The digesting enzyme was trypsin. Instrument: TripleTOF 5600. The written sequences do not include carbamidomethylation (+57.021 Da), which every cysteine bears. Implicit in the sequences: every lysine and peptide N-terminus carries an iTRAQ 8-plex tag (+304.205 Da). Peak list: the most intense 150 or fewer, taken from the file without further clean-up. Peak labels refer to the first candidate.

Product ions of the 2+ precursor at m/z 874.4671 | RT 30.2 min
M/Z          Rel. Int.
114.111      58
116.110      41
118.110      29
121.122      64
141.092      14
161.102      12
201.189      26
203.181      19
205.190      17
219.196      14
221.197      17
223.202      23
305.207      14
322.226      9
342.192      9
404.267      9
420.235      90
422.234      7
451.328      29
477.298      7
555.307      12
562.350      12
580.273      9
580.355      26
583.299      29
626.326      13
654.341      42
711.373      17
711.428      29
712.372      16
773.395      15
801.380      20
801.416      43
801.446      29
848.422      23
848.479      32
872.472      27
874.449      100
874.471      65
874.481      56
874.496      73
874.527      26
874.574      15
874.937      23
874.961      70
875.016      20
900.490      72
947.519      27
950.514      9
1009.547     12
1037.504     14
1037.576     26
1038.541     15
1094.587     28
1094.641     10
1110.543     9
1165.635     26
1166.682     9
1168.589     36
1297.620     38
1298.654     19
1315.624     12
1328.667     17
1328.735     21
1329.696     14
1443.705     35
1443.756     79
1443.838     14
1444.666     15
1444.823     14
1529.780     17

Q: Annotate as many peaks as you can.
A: 420.235 b1, 900.490 b5, 874.471 precursor²⁺, 121.122 reporter, 114.111 reporter, 801.416 b4, 654.341 b3, 116.110 reporter, 1297.620 b8, 1168.589 b7, 118.110 reporter, 583.299 b2, 1094.587 y6, 947.519 y5, 1165.635 y7, 580.355 y2, 562.350 y2-H2O, 555.307 a2

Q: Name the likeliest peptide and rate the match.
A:
1. DYAFVHMEK, probability 0.99

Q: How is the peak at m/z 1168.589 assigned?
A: The peak at m/z 1168.589 is b7: the first 7 residues (DYAFVHM), charge 1+.

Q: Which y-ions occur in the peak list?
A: y2, y5, y6 and y7.

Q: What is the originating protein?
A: RRM domain-containing protein (RBM14, A0ABI8ARP5), residues 113 to 121.